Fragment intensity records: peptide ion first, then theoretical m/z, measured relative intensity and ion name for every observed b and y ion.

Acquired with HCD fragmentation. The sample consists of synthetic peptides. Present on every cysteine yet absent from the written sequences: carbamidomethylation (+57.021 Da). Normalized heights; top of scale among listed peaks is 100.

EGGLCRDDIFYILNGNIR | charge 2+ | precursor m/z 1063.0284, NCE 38
175.119 100 y1
244.093 26 b3
288.203 18 y2
357.177 5 b4
459.267 32 y4
573.310 37 y5
582.261 6 b10++
663.793 7 b11++
669.364 11 y11++
673.309 16 b6
686.394 61 y6
788.336 34 b7
799.478 41 y7
903.362 94 b8
962.542 42 y8
998.507 46 y17++
1016.447 24 b9
1109.610 51 y9
1163.515 25 b10
1222.694 63 y10
1326.578 20 b11
1337.721 27 y11
1439.662 6 b12
1452.748 17 y12
1552.746 6 b13

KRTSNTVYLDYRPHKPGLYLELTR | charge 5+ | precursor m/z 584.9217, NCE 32
175.119 78 y1
276.167 10 y2
285.203 5 b2
294.167 6 b5++
316.192 4 y5++
344.690 20 b6++
389.251 27 y3
394.225 24 b7++
473.283 5 b4
475.273 10 y12+++
475.756 7 b8++
518.293 56 y4
531.303 54 y9++
581.662 100 y14+++
587.326 27 b5
589.812 19 b10++
595.351 11 y10++
620.004 11 y15+++
620.667 8 b15+++
631.377 48 y5
657.699 25 y16+++
671.344 35 b11++
688.374 24 b6
712.053 83 y17+++
745.076 11 y18+++
787.442 20 b7
794.441 33 y6
871.989 8 y14++
907.525 7 y7
929.502 14 y15++
930.497 17 b15++
964.546 11 y8
986.044 7 y16++
1061.599 31 y9

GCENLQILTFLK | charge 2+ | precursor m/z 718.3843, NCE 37
147.113 55 y1
218.059 100 b2
260.197 68 y2
347.102 20 b3
407.265 63 y3
461.145 11 b4
508.313 93 y4
574.229 20 b5
621.397 79 y5
702.288 2 b6
734.481 59 y6
815.372 2 b7
862.540 44 y7
975.624 24 y8
1089.667 18 y9
1218.709 15 y10

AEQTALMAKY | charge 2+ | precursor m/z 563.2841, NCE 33
182.081 34 y1
201.087 92 b2
310.176 100 y2
329.146 30 b3
381.213 73 y3
430.193 14 b4
463.244 4 y8++
501.230 12 b5
512.254 82 y4
614.314 9 b6
625.338 50 y5
696.375 48 y6
745.355 5 b7
797.423 70 y7
816.392 3 b8
925.481 44 y8
1054.524 3 y9

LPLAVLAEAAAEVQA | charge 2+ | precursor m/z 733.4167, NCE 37
211.144 80 b2
324.228 33 b3
395.265 37 b4
494.334 100 b5
607.418 42 b6
678.455 44 b7
807.497 61 b8
878.535 74 b9
949.572 50 b10

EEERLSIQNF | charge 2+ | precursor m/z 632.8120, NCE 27
166.086 31 y1
259.092 5 b2
280.129 41 y2
372.680 2 b6++
408.188 10 y3
429.222 2 b7++
493.251 7 b8++
521.272 2 y4
544.236 7 b4
550.273 6 b9++
657.320 9 b5
744.352 22 b6
857.436 63 b7
877.489 2 y7
985.495 100 b8
1006.532 6 y8
1099.538 17 b9

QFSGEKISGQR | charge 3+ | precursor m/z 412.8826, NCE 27
175.119 5 y1
180.603 1 y3++
224.119 4 y4++
276.134 2 b2
280.661 3 y5++
303.178 2 y2
344.709 14 y6++
360.199 21 y3
363.166 1 b3
409.230 5 y7++
437.741 28 y8++
447.231 100 y4
467.735 1 b9++
481.257 85 y9++
531.764 1 b10++
549.230 1 b5
554.791 12 y10++
560.315 32 y5
677.325 1 b6
688.410 5 y6
817.453 1 y7
874.474 1 y8
961.506 1 y9

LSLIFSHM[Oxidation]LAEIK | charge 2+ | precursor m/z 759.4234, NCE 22
147.113 48 y1
201.123 9 b2
260.197 97 y2
314.207 63 b3
389.239 24 y3
427.292 53 b4
460.277 15 y4
472.747 4 y8++
546.281 22 y9++
573.361 13 y5
574.360 17 b5
602.823 49 y10++
629.829 28 b11++
659.365 58 y11++
686.371 8 b12++
702.881 32 y12++
720.396 17 y6
798.451 10 b7
857.455 29 y7
944.487 62 y8
945.486 39 b8
1058.570 14 b9
1091.555 100 y9
1129.607 18 b10
1204.639 12 y10
1258.650 62 b11
1371.734 30 b12

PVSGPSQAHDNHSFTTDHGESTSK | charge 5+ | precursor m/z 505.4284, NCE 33
147.113 74 y1
197.128 88 b2
234.145 39 y2
284.160 19 b3
335.193 10 y3
341.182 52 b4
373.177 53 y7++
403.851 4 y11+++
409.855 11 b12+++
422.225 39 y4
430.691 19 y8++
432.862 5 y12+++
438.235 3 b5
438.866 6 b13+++
478.548 15 y13+++
481.215 25 y9++
488.728 7 b10++
516.562 24 y14+++
525.267 9 b6
531.739 57 y10++
545.749 22 b11++
551.267 14 y5
554.905 9 y15+++
593.596 11 b17+++
600.591 45 y16+++
605.273 44 y11++
608.289 100 y6
614.279 7 b12++
624.270 46 y17+++
648.789 47 y12++
666.956 9 y18+++
695.967 53 y19+++
717.318 10 y13++
728.318 37 y20+++
745.348 33 y7
747.325 20 y21+++
774.340 12 y14++
776.336 23 y22+++
831.853 17 y15++
860.374 21 y8
900.383 13 y16++
935.901 9 y17++
961.422 18 y9
1062.470 16 y10
1209.538 7 y11
1296.570 8 y12

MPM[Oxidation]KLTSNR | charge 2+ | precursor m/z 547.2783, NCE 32
175.119 5 y1
229.101 4 b2
359.714 3 y6++
376.136 3 b3
376.194 5 y3
433.232 22 y7++
477.242 24 y4
481.758 100 y8++
504.231 4 b4
590.326 32 y5
617.315 3 b5
718.421 25 y6
865.456 12 y7
962.509 7 y8

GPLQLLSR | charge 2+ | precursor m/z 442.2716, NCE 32
155.081 60 b2
175.119 14 y1
262.151 14 y2
268.166 15 b3
375.235 37 y3
396.224 4 b4
413.761 10 y7++
488.319 69 y4
616.378 100 y5
729.462 68 y6

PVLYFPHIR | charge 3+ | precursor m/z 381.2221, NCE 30
175.119 15 y1
197.128 20 b2
213.135 9 y3++
261.661 33 y4++
288.203 12 y2
310.213 12 b3
335.195 12 y5++
416.727 3 y6++
425.262 21 y3
473.269 10 y7++
473.276 10 b4
522.315 100 y4
669.383 48 y5
832.446 47 y6
945.531 6 y7